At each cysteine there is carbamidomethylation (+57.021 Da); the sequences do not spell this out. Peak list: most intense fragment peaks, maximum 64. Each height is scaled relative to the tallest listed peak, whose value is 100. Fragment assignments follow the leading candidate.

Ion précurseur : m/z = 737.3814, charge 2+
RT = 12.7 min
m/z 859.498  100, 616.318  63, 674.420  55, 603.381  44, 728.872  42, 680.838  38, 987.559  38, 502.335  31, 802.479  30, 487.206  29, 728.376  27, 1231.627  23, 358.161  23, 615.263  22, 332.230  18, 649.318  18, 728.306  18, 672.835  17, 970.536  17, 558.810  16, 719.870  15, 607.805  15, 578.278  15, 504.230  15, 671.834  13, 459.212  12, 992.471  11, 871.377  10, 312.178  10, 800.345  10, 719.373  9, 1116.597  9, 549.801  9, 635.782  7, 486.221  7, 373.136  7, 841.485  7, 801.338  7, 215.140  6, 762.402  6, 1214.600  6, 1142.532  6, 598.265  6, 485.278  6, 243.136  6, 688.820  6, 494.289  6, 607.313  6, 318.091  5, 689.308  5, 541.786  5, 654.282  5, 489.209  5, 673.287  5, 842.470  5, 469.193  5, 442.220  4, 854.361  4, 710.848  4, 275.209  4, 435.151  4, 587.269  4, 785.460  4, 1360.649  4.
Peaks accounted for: y2 = 275.209; y3 = 332.230; y5 = 502.335; y6 = 603.381; y7 = 674.420; y8 = 802.479; y9 = 859.498; y10 = 987.559; y10(2+) = 494.289; y11 = 1116.597; y11(2+) = 558.810; y12 = 1231.627; y12(2+) = 616.318; y13(2+) = 680.838; b2 = 243.136; b3 = 358.161; b4 = 487.206; b5 = 615.263; b7 = 800.345; b8 = 871.377; b11 = 1142.532; y8-NH3 = 785.460; y9-H2O = 841.485; y9-NH3 = 842.470; y10-NH3 = 970.536; y10-H2O(2+) = 485.278; y11-H2O(2+) = 549.801; y12-NH3 = 1214.600; y12-H2O(2+) = 607.313; y12-NH3(2+) = 607.805; y13-H2O(2+) = 671.834; b4-H2O = 469.193; b6-H2O = 654.282; b8-NH3 = 854.361; a2 = 215.140; a4 = 459.212; a5 = 587.269; parent-H2O(2+) = 728.376; parent-NH3(2+) = 728.872; int. DEQ = 373.136
Best hit: LEDEQGQATGLGKK
ID confidence: 0.99
Elemental formula: C61H104N18O24
Precursor mass error: +0.8 ppm
Bonds covered: 11 of 13
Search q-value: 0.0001
Measured neutral mass: 1472.748 Da
Order not shown by the fragments: G10-L11

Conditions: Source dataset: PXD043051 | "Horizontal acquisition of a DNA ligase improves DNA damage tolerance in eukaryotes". This sample is of Adineta vaga origin. The sample: material: whole animal soluble protein extract. The proteins had been digested by trypsin. Instrument used: timsTOF Pro.